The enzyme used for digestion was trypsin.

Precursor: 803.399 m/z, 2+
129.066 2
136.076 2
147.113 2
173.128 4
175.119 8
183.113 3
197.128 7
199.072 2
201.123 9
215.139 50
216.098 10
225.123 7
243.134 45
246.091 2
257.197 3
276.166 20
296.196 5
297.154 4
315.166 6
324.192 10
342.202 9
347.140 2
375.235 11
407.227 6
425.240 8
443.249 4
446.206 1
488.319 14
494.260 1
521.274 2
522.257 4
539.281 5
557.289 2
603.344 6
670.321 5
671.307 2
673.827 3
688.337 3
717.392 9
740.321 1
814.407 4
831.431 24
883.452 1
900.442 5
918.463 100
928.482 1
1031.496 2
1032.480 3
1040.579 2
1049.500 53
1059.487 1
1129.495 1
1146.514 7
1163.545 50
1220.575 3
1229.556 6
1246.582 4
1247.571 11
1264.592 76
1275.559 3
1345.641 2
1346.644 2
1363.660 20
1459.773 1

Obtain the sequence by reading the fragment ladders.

The precursor, m/z 803.399 with charge state 2+, has neutral mass 1604.783 Da.

y ions, from the C-terminus, starting at water plus a proton (19.018):
y1 175.119: +156.101 = R
y2 276.166: +101.047 = T
y3 375.235: +99.069 = V
y4 488.319: +113.084 = L/I
y5 603.344: +115.025 = D
y6 717.392: +114.048 = N
y7 831.431: +114.039 = N
y8 918.463: +87.032 = S
y9 1049.500: +131.037 = M
y10 1163.545: +114.045 = N
y11 1264.592: +101.047 = T
y12 1363.660: +99.068 = V
Between the last y ion and the whole peptide (MH+): 242.13 = a gap that could be E + L/I, or K + N

With a proton (1.007) as the starting point, the b ladder from the N-terminus reads:
b2 243.134: +242.127 = a gap that could be E + L/I, or K + N
b3 342.202: +99.068 = V
b4 443.249: +101.047 = T
b5 557.289: +114.040 = N
b6 688.337: +131.048 = M

Putting the steps together: <gap 242.127>VTNMSNNDLVTR. This is not a full sequence. I and L are not distinguished.

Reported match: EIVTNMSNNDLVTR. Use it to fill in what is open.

242.127 Da is EI, whose residues add up to 242.127.
Its calculated mass is 1604.783 Da, and the precursor gives 1604.783.

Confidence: 0.99
Peak annotations: y1 (175.119), y2 (276.166), y3 (375.235), y4 (488.319), y5 (603.344), y6 (717.392), y7 (831.431), y8 (918.463), y9 (1049.500), y10 (1163.545), y11 (1264.592), y12 (1363.660), b2 (243.134), b3 (342.202), b4 (443.249), b5 (557.289), b6 (688.337), y7-NH3 (814.407), y9-H2O (1031.496), y9-NH3 (1032.480), y10-NH3 (1146.514), y11-H2O (1246.582), y11-NH3 (1247.571), y12-H2O (1345.641), y12-NH3 (1346.644), y12-NH3^2 (673.827), b2-H2O (225.123), b3-H2O (324.192), b4-H2O (425.240), b5-H2O (539.281), b6-H2O (670.321), b6-NH3 (671.307), a2 (215.139), internal-VT-CO (173.128), internal-VT-H2O (183.113), internal-VT (201.123), internal-TN (216.098), internal-NM (246.091), internal-VTN-H2O (297.154), internal-VTN (315.166), internal-TNM (347.140), internal-VTNM (446.206)